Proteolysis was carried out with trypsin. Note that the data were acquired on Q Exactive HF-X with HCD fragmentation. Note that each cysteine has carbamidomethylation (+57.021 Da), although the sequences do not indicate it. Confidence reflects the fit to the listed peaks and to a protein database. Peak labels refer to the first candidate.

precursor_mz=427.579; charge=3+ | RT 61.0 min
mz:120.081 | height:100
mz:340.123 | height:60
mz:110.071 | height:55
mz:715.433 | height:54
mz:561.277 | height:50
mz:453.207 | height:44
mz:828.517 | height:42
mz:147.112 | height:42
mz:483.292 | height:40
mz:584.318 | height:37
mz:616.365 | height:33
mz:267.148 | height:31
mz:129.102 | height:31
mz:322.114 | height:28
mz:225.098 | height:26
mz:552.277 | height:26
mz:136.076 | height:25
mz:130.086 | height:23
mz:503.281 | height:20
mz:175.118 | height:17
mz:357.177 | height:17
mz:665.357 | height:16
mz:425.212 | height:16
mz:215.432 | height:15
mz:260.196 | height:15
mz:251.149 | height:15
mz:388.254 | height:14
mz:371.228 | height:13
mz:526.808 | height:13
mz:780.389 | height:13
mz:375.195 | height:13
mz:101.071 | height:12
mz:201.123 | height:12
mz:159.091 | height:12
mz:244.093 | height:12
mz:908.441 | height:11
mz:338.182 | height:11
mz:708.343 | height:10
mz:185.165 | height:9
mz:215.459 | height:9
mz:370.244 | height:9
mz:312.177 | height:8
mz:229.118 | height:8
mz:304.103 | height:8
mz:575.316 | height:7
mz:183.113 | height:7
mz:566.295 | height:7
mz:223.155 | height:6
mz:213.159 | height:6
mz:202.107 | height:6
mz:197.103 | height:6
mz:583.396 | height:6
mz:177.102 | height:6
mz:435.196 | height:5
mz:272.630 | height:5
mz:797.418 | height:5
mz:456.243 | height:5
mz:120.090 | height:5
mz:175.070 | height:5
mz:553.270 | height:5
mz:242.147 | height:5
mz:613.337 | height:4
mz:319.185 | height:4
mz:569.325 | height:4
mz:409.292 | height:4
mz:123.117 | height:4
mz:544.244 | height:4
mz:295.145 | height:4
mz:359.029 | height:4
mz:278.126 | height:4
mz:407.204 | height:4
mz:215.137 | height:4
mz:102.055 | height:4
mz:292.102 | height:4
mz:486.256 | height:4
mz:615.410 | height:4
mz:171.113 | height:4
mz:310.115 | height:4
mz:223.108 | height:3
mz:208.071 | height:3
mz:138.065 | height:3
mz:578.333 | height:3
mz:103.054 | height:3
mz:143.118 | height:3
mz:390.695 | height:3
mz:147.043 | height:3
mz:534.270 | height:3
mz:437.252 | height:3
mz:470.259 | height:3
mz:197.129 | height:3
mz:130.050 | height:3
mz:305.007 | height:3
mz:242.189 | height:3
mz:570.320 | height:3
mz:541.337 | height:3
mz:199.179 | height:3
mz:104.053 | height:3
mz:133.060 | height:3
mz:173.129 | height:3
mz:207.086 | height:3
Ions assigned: 101.071 (imm. Q) | 110.071 (imm. H) | 129.102 (y1-H2O) | 130.086 (y1-NH3) | 147.112 (y1) | 201.123 (a2) | 229.118 (b2) | 260.196 (y2) | 322.114 (DSH-H2O internal) | 338.182 (SHL internal) | 340.123 (DSH internal) | 357.177 (LDQ internal) | 370.244 (y3-H2O) | 371.228 (y3-NH3) | 388.254 (y3) | 425.212 (a4) | 435.196 (b4-H2O) | 437.252 (SHLV internal) | 453.207 (b4) | 456.243 (VLDQ internal) | 470.259 (LDQL internal) | 483.292 (y8++) | 486.256 (y4-NH3) | 503.281 (y4) | 526.808 (y9++) | 566.295 (b5) | 575.316 (y10-H2O++) | 584.318 (y10++) | 616.365 (y5) | 665.357 (b6) | 715.433 (y6) | 828.517 (y7)
Leading candidate: IDSHLVLDQLK, probability 0.99
PTMs: none; Monoisotopic mass: 1279.7136 Da; Intensity explained: 53%; Backbone bonds with an ion: 10 of 10; Observed mass: 1279.715 Da; Order not fixed by the main ion series: none